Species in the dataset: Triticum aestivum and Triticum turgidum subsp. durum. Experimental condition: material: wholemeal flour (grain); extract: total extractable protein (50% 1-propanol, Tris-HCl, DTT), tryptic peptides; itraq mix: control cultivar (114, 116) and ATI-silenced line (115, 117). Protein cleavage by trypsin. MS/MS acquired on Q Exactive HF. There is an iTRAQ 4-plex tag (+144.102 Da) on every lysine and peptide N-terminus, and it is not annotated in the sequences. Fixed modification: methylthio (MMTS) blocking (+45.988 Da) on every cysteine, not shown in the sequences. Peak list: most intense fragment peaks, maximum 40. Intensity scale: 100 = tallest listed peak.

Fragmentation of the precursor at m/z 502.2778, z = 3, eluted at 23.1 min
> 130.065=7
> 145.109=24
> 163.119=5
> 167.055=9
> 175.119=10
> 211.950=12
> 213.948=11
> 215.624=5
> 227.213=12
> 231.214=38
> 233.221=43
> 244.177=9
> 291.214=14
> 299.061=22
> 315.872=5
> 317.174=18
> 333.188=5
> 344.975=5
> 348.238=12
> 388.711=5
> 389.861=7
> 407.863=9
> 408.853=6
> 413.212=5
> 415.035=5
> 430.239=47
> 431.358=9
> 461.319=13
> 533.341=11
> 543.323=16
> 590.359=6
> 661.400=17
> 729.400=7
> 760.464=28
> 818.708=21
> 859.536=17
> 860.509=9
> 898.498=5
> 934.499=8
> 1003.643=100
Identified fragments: y1 = 175.119; y3 = 333.188; y4 = 430.239; y4++ = 215.624; y5 = 543.323; y6 = 729.400; b5++ = 388.711; y4-NH3 = 413.212; b6-CH4SO = 898.498; tag ion = 145.109
Top candidate: RVM[Oxidation]QTWLPASR
Match probability: 0.99
Calculated mass: 1503.8102 Da; Precursor mass error: +0.9 ppm; Backbone bonds with an ion: 5 of 10; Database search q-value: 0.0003; Order not shown by the fragments: R1-T5, A9-S10
Probable co-eluting peptide: VVAELGK [z=2] - y1 = 291.214; y2 = 348.238; y3 = 461.319; y4 = 590.359; y5 = 661.400; y6 = 760.464